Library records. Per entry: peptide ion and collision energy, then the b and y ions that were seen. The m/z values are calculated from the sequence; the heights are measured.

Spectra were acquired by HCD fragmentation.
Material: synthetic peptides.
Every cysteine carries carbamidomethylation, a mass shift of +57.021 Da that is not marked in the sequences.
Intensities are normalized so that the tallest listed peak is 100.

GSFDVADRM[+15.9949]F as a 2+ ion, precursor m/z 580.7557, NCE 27
BEGIN PEAKS
145.061;6.0 <b2>
166.086;5.0 <y1>
292.129;3.0 <b3>
313.122;3.0 <y2>
377.681;3.0 <y6++>
407.156;28.0 <b4>
424.698;2.0 <b8++>
469.223;8.0 <y3>
498.216;2.0 <b9++>
506.225;12.0 <b5>
508.729;9.0 <y8++>
577.262;2.0 <b6>
584.250;26.0 <y4>
655.287;100.0 <y5>
754.355;36.0 <y6>
848.390;4.0 <b8>
869.382;41.0 <y7>
995.425;2.0 <b9>
1016.451;5.0 <y8>
END PEAKS

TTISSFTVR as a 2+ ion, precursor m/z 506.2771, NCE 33
BEGIN PEAKS
175.119;7.0 <y1>
203.103;22.0 <b2>
274.187;2.0 <y2>
375.235;7.0 <y3>
403.219;2.0 <b4>
522.303;13.0 <y4>
609.336;32.0 <y5>
696.367;100.0 <y6>
809.452;72.0 <y7>
910.499;6.0 <y8>
END PEAKS

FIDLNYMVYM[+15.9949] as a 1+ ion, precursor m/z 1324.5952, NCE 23
BEGIN PEAKS
166.053;1.0 <y1>
329.117;14.0 <y2>
376.187;4.0 <b3>
428.185;8.0 <y3>
489.271;2.0 <b4>
559.225;20.0 <y4>
603.314;12.0 <b5>
722.289;24.0 <y5>
766.377;39.0 <b6>
836.332;16.0 <y6>
897.417;51.0 <b7>
949.416;7.0 <y7>
996.486;100.0 <b8>
1064.443;6.0 <y8>
1159.549;40.0 <b9>
END PEAKS

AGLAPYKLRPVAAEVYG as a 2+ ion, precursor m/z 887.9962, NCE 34
BEGIN PEAKS
239.103;36.0 <y2>
242.150;100.0 <b3>
313.187;23.0 <b4>
338.171;3.0 <y3>
410.240;3.0 <b5>
534.322;6.0 <b10++>
654.893;8.0 <b13++>
719.414;64.0 <b14++>
731.906;9.0 <y13++>
768.948;26.0 <b15++>
814.482;4.0 <b8>
850.480;5.0 <b16++>
961.510;8.0 <y9>
970.583;8.0 <b9>
1074.594;15.0 <y10>
1202.689;10.0 <y11>
1308.779;5.0 <b13>
1365.753;10.0 <y12>
1437.821;32.0 <b14>
1462.805;90.0 <y13>
1533.842;8.0 <y14>
1536.890;9.0 <b15>
END PEAKS

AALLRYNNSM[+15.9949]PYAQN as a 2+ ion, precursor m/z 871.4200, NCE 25
BEGIN PEAKS
133.061;1.0 <y1>
256.166;5.0 <b3>
261.119;31.0 <y2>
332.156;27.0 <y3>
495.220;2.0 <y4>
502.270;1.0 <b9++>
525.351;9.0 <b5>
575.787;8.0 <b10++>
592.273;81.0 <y5>
624.314;2.0 <b11++>
688.414;5.0 <b6>
705.845;11.0 <b12++>
739.308;5.0 <y6>
741.364;13.0 <b13++>
802.457;9.0 <b7>
805.393;8.0 <b14++>
826.340;2.0 <y7>
916.500;9.0 <b8>
940.383;2.0 <y8>
1003.532;10.0 <b9>
1150.567;100.0 <b10>
1217.489;1.0 <y10>
1373.590;2.0 <y11>
1410.683;16.0 <b12>
1481.721;19.0 <b13>
END PEAKS

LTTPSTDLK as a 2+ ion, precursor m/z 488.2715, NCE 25
BEGIN PEAKS
147.113;4.3 <y1>
215.139;44.3 <b2>
260.197;38.6 <y2>
316.187;1.4 <b3>
330.682;22.9 <y6++>
381.206;45.7 <y7++>
476.271;1.4 <y4>
563.304;7.1 <y5>
660.356;100.0 <y6>
761.404;78.6 <y7>
862.452;21.4 <y8>
END PEAKS

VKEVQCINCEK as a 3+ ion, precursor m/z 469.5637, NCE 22
BEGIN PEAKS
147.113;4.0 <y1>
228.171;6.0 <b2>
275.618;4.0 <y4++>
276.155;3.0 <y2>
292.674;13.0 <b5++>
332.160;5.0 <y5++>
357.213;4.0 <b3>
372.689;25.0 <b6++>
412.175;15.0 <y6++>
429.231;2.0 <b7++>
436.186;13.0 <y3>
456.282;7.0 <b4>
476.205;10.0 <y7++>
486.253;2.0 <b8++>
525.739;1.0 <y8++>
550.229;100.0 <y4>
584.340;11.0 <b5>
590.260;3.0 <y9++>
654.308;40.0 <y10++>
663.313;34.0 <y5>
744.371;27.0 <b6>
823.344;35.0 <y6>
857.455;3.0 <b7>
END PEAKS

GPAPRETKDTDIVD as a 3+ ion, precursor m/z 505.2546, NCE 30
BEGIN PEAKS
134.045;40.0 <y1>
155.081;14.0 <b2>
226.119;14.0 <b3>
233.113;15.0 <y2>
419.233;4.0 <b8++>
476.746;6.0 <b9++>
527.270;17.0 <b10++>
584.783;89.0 <b11++>
641.325;100.0 <b12++>
680.341;6.0 <y12++>
690.859;12.0 <b13++>
709.363;5.0 <b7>
837.458;5.0 <b8>
952.485;6.0 <b9>
END PEAKS

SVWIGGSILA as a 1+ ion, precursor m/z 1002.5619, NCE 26
BEGIN PEAKS
187.108;3.0 <b2>
203.139;3.0 <y2>
373.187;100.0 <b3>
486.271;38.0 <b4>
517.298;10.0 <y6>
543.293;22.0 <b5>
600.314;20.0 <b6>
630.382;14.0 <y7>
687.346;39.0 <b7>
800.430;21.0 <b8>
816.461;18.0 <y8>
913.514;18.0 <b9>
END PEAKS

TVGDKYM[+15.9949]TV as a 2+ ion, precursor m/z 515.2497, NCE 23
BEGIN PEAKS
118.086;1.0 <y1>
201.123;42.0 <b2>
219.134;6.0 <y2>
258.145;1.0 <b3>
406.186;2.0 <b7++>
456.710;4.0 <b8++>
464.726;3.0 <y8++>
529.233;1.0 <y4>
772.355;2.0 <y6>
811.365;18.0 <b7>
829.376;100.0 <y7>
912.413;3.0 <b8>
928.444;2.0 <y8>
END PEAKS

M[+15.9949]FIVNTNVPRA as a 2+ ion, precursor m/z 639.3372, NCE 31
BEGIN PEAKS
295.111;44.0 <b2>
343.209;25.0 <y3>
408.195;62.0 <b3>
442.277;5.0 <y4>
556.320;6.0 <y5>
657.368;19.0 <y6>
771.411;62.0 <y7>
870.479;100.0 <y8>
983.563;56.0 <y9>
1130.632;6.0 <y10>
END PEAKS

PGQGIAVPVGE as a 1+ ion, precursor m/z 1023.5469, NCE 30
BEGIN PEAKS
155.081;2.0 <b2>
283.140;47.0 <b3>
304.150;3.0 <y3>
340.162;44.0 <b4>
401.203;36.0 <y4>
453.246;64.0 <b5>
500.271;11.0 <y5>
524.283;100.0 <b6>
623.351;95.0 <b7>
720.404;11.0 <b8>
819.472;12.0 <b9>
END PEAKS

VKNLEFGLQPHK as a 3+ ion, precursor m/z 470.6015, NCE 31
BEGIN PEAKS
147.113;21.0 <y1>
191.116;34.0 <y3++>
228.171;2.0 <b2>
255.145;3.0 <y4++>
284.172;31.0 <y2>
292.674;4.0 <b5++>
311.687;4.0 <y5++>
340.198;15.0 <y6++>
342.214;11.0 <b3>
366.208;2.0 <b6++>
381.224;100.0 <y3>
394.719;2.0 <b7++>
413.732;22.0 <y7++>
455.298;10.0 <b4>
478.253;5.0 <y8++>
509.283;17.0 <y4>
534.795;15.0 <y9++>
584.340;32.0 <b5>
622.367;18.0 <y5>
632.346;7.0 <b11++>
655.864;14.0 <y11++>
679.389;50.0 <y6>
731.409;11.0 <b6>
788.430;44.0 <b7>
826.457;33.0 <y7>
901.514;12.0 <b8>
955.500;12.0 <y8>
1068.584;4.0 <y9>
END PEAKS

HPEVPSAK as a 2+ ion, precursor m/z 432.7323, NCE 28
BEGIN PEAKS
147.113;35.0 <y1>
218.150;13.0 <y2>
235.119;31.0 <b2>
305.182;2.0 <y3>
364.203;81.0 <y7++>
402.235;78.0 <y4>
463.230;16.0 <b4>
501.303;27.0 <y5>
630.346;24.0 <y6>
647.315;9.0 <b6>
718.352;12.0 <b7>
727.398;100.0 <y7>
END PEAKS